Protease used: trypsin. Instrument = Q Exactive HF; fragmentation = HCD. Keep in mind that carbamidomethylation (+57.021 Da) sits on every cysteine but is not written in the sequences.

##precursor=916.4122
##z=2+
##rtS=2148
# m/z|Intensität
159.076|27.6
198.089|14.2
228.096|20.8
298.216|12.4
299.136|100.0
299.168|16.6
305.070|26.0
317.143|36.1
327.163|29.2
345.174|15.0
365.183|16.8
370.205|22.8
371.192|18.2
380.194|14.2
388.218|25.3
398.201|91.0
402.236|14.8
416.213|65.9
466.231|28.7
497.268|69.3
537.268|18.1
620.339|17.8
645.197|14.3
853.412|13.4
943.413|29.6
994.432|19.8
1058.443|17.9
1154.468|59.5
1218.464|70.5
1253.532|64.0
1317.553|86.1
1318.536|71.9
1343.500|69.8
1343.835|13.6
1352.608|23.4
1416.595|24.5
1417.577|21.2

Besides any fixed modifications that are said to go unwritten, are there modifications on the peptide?
Affirmative: oxidation on M16.

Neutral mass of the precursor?
The m/z less the proton mass (1.00728), all multiplied by 2, is 1830.810 Da.

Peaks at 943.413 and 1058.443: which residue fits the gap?
That is a gap of 115.030, so it matches aspartate (D) (residue mass 115.027).

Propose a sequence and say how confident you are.
ASGTVVVCDSGDFATM(+15.99)AK
How sure: 99%

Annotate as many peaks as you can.
b2+ at 159.08 | b3-H2O+ at 198.09 | b4-H2O+ at 299.14 | b4+ at 317.14 | int SGTV at 345.17 | y3+ at 365.18 | a5+ at 388.22 | b5-H2O+ at 398.20 | y4-CH4SO+ at 402.24 | b5+ at 416.21 | y4+ at 466.23 | b6-H2O+ at 497.27 | y5+ at 537.27 | y6-CH4SO+ at 620.34 | y9+ at 943.41 | y10+ at 1058.44 | y11-CH4SO+ at 1154.47 | y11+ at 1218.46 | y12+ at 1317.55 | y13-CH4SO+ at 1352.61 | y13+ at 1416.60

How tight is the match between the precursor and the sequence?
Error -1.6 ppm vs. calculated m/z 916.4137.

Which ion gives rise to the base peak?
Ion b4-H2O+ is the peak at m/z 299.136: the first 4 residues (ASGT), charge 1+ after loss of water.

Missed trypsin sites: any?
Zero.